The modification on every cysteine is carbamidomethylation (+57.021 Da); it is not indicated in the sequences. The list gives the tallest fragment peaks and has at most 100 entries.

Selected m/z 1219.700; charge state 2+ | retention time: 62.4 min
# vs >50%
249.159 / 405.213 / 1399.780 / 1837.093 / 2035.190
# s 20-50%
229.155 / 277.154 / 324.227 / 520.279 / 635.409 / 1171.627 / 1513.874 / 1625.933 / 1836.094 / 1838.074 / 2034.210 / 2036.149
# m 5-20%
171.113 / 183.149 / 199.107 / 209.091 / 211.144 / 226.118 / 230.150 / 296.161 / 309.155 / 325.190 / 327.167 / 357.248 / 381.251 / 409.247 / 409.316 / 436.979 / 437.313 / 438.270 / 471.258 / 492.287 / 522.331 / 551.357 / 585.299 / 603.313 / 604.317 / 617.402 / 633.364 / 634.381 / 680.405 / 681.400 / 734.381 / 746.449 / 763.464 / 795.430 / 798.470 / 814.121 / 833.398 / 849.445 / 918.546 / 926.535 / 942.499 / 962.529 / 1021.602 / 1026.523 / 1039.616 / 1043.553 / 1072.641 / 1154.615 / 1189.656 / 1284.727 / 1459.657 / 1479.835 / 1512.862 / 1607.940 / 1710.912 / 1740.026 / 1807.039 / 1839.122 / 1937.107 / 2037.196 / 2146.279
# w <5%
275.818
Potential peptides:
* YIQPTPILLPINILEDFTKPL | 99%
Modifications: none
Molecular formula: C118H188N24O31
Explained intensity: 65%
Bonds covered: 11 of 20
Source protein: ATP synthase subunit a, chloroplastic (atpI, Q3C1H1)
Residues: 164-184
Specificity: one end was not made by the enzyme
Fragment matches: int PT-CO at 171.11; int PT at 199.11; y2-H2O at 211.14; int QP at 226.12; y2 at 229.16; int TK at 230.15; a2 at 249.16; b2 at 277.15; int PTP at 296.16; int QPT-H2O at 309.16; int PIL at 324.23; int QPT at 327.17; y3 at 357.25; b3 at 405.21; int PTPI at 409.25; int PILL at 437.31; int LPIN at 438.27; int PTPIL at 522.33; int PINIL at 551.36; b5-H2O at 585.30; b5 at 603.31; int PTPILL at 635.41; b7-H2O at 795.43; y7 at 849.45; y16^2 at 918.55; b8 at 926.54; y8 at 962.53; b9-H2O at 1021.60; b9 at 1039.62; y10-H2O at 1171.63; y10 at 1189.66; y11-H2O at 1284.73; y12 at 1399.78; y13 at 1512.86; y13 M+1 at 1513.87; y14-H2O at 1607.94; y14 at 1625.93; y16 at 1836.09; y16 M+1 at 1837.09; y18 at 2034.21

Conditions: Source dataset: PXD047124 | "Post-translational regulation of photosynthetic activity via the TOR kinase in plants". The analysed material came from Nicotiana benthamiana. Experimental condition: material: leaf; treatment: biotin labelling; time: 30 min; extract: streptavidin enrichment of biotinylated proteins. For digestion, trypsin was used. Setup: Q Exactive, HCD.